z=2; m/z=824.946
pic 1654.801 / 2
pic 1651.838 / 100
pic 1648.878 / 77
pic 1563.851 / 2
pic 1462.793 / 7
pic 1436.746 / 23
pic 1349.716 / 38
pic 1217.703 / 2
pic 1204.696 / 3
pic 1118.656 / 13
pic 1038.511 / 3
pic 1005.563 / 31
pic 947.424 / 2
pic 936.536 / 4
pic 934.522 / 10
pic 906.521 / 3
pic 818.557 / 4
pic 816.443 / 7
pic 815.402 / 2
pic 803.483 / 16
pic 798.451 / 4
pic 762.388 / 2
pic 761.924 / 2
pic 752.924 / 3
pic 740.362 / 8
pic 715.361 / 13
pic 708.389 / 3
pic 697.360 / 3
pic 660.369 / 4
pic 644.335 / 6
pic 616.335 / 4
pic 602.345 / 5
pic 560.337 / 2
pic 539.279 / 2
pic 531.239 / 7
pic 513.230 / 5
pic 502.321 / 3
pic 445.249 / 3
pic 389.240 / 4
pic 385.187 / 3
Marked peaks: {"389.24": "y3+ +EIK", "502.32": "y4+ +I", "803.48": "y6+ +SK(hib)", "934.52": "y7+ +M", "1005.56": "y8+ +A", "1118.66": "y9+ +L", "1217.70": "y10+ +V", "531.24": "b6+", "715.36": "b8+ +LA", "513.23": "b6-H2O+", "697.36": "b8-H2O+", "816.44": "parent-NH3++", "1648.88": "parent+"}
Match: SASADVLAMSK(hib)IEIK
Certainty: 90%
Close rivals: -
Chemical formula: C71H125N17O25S | Bond coverage: 7 of 14 | Order taken from the database: S1-D5, S10-K11, E13-K15

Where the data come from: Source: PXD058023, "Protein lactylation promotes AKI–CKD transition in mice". Organism of origin: Mus musculus. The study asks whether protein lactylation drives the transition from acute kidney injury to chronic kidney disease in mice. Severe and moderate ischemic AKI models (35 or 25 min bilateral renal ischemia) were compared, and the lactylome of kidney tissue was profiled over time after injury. Recorded for this sample: material: kidney. The enzyme used for digestion was trypsin. Measurements were performed with timsTOF Pro as the instrument. Multiply charged fragments may be listed at their singly charged m/z, since the data were charge-deconvoluted.